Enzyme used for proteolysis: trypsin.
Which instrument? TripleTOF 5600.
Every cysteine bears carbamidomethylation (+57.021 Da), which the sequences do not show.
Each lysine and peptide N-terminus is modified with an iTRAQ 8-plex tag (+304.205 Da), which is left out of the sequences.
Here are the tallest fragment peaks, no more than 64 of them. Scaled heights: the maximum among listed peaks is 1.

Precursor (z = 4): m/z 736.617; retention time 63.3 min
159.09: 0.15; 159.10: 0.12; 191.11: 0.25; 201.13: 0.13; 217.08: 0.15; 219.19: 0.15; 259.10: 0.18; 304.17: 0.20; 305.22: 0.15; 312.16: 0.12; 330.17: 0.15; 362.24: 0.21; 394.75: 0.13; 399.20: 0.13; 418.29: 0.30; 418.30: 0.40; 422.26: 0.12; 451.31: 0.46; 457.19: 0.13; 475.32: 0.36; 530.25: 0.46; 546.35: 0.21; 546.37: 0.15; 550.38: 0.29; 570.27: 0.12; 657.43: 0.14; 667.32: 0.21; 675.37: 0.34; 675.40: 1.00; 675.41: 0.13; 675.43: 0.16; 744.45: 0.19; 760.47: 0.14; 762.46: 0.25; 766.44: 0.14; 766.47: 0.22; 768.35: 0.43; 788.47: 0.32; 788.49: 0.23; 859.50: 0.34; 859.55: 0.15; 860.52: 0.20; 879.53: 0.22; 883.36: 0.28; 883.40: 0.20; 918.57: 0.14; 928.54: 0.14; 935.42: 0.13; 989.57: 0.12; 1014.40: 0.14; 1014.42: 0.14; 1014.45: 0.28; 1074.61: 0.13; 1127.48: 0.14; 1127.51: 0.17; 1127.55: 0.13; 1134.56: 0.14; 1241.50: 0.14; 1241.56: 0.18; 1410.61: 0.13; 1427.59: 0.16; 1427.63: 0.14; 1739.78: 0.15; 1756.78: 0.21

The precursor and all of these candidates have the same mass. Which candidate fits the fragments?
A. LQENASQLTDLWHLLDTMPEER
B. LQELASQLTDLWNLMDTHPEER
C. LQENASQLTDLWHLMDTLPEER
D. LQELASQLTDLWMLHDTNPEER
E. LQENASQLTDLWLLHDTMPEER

B (LQELASQLTDLWNLMDTHPEER). The b and y ions that match come to 4 for A, 15 for B, 4 for C, 10 for D and 6 for E.

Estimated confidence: confident
Peak labels: {"W immonium": 159.09, "b1": 418.30, "y4": 530.25, "b2": 546.35, "y5": 667.32, "b3": 675.40, "y6": 768.35, "b4": 788.49, "b5": 859.50, "y7": 883.40, "b6-H2O": 928.54, "y8": 1014.42, "b7": 1074.61, "y9": 1127.51, "y10": 1241.56, "y11-NH3": 1410.61, "y11": 1427.63, "y14-NH3": 1739.78, "y14": 1756.78}